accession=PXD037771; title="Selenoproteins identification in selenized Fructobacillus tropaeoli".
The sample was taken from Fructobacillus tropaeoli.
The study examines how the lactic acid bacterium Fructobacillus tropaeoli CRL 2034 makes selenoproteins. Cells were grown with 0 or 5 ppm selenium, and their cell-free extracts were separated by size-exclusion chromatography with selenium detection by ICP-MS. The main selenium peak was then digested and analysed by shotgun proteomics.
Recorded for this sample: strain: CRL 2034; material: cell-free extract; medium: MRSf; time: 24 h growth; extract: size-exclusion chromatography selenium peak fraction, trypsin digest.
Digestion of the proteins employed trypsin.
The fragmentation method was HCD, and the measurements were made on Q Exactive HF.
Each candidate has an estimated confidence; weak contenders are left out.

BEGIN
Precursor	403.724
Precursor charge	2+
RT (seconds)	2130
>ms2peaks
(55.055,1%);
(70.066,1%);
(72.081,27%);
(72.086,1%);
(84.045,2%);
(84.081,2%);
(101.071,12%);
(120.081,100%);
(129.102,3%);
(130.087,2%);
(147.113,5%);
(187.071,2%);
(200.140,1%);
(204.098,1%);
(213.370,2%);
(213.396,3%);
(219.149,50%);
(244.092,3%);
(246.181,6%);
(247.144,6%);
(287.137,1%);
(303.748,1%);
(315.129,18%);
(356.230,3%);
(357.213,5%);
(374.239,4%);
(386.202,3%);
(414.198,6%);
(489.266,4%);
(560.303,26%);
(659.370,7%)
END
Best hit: FVADQVK [99%]
PTMs: none
Formula: C37H59N9O11
Monoisotopic mass: 805.4334 Da
Matched intensity: 95%
Cleavages seen: 6 of 6
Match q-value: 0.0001
Source protein: GatB/Yqey domain-containing protein (FTRO_0011120, A0A3F3HBC8)
Protein positions: 137-143
Protein's organism: Fructobacillus tropaeoli
Observed mass: 805.433 Da
Fragment assignments: 120.08 imm(F) | 219.15 a2 | 72.08 imm(V) | 560.30 y5 | 315.13 ADQ internal | 101.07 imm(Q) | 659.37 y6 | 246.18 y2 | 247.14 b2 | 414.20 VADQ internal | 357.21 y3-NH3 | 147.11 y1 | 374.24 y3 | 489.27 y4 | 356.23 y3-H2O | 129.10 y1-H2O | 244.09 DQ internal | 84.05 imm(Q-NH3) | 187.07 AD internal | 130.09 y1-NH3 | 84.08 imm(K-NH3)